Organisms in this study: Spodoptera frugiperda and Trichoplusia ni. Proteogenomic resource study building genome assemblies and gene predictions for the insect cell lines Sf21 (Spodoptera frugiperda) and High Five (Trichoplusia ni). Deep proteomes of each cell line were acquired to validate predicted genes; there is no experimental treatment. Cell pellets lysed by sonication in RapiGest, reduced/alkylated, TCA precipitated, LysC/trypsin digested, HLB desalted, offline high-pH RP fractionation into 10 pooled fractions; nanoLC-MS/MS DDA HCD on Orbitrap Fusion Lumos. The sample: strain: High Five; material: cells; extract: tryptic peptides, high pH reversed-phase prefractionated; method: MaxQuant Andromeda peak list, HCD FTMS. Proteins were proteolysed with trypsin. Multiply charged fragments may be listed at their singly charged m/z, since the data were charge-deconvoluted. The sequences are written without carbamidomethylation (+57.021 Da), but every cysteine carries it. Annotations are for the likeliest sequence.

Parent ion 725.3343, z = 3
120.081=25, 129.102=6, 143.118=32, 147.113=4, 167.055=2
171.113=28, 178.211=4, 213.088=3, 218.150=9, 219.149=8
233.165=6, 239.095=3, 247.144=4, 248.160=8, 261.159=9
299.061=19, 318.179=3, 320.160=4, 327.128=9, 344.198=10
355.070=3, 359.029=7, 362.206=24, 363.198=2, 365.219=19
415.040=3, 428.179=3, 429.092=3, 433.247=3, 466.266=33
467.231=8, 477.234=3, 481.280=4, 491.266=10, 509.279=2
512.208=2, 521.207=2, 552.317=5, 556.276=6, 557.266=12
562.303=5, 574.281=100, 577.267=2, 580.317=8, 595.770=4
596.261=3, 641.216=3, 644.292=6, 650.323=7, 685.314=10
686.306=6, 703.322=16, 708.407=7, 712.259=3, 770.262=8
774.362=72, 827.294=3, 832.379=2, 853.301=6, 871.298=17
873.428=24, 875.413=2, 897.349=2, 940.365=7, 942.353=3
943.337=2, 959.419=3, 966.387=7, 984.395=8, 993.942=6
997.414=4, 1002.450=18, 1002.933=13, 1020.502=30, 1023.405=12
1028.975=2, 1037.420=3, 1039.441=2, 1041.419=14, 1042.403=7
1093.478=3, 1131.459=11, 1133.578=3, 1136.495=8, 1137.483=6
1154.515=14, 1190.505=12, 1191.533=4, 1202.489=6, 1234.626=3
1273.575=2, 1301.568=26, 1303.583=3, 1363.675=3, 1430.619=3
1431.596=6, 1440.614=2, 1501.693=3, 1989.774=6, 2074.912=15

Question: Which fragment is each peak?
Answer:
- immonium F, 120.081
- y1-H2O, 129.102
- a2, 143.118
- y1, 147.113
- b2, 171.113
- PD internal, 213.088
- FV-CO internal, 219.149
- IF-CO internal, 233.165
- FV internal, 247.144
- y2, 248.160
- IF internal, 261.159
- FVA internal, 318.179
- PDN internal, 327.128
- y3-H2O, 344.198
- y3, 362.206
- PDNT internal, 428.179
- y4, 477.234
- b10-H2O²⁺, 512.208
- b10²⁺, 521.207
- y5-H2O, 556.276
- y5-NH3, 557.266
- y5, 574.281
- y6-H2O, 685.314
- y6-NH3, 686.306
- y6, 703.322
- y7, 774.362
- y8, 873.428
- b9, 940.365
- y18-NH3²⁺, 993.942
- y18²⁺, 1002.450
- y9, 1020.502
- b10-H2O, 1023.405
- y19-H2O²⁺, 1028.975
- b10, 1041.419
- y10, 1133.578
- b11-H2O, 1136.495
- b11-NH3, 1137.483
- b11, 1154.515
- y11, 1234.626
- a12, 1273.575
- b12, 1301.568
- y12, 1363.675
- y19, 2074.912

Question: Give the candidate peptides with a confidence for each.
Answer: VASAN[+0.9840]DDHETIFVAEPDNTK (prob. 0.90)

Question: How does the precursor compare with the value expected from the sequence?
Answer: The computed m/z is 725.3343; the error is therefore 0.0 ppm.

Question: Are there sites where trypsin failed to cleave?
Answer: No.

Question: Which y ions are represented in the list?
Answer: y1, y2, y3, y4, y5, y6, y7, y8, y9, y10, y11, y12, y18 and y19.

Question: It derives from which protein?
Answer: Dolichyl-diphosphooligosaccharide--protein glycosyltransferase subunit 2 (LOC113496346, A0A7E5VSK8, Trichoplusia ni), residues 427 to 446.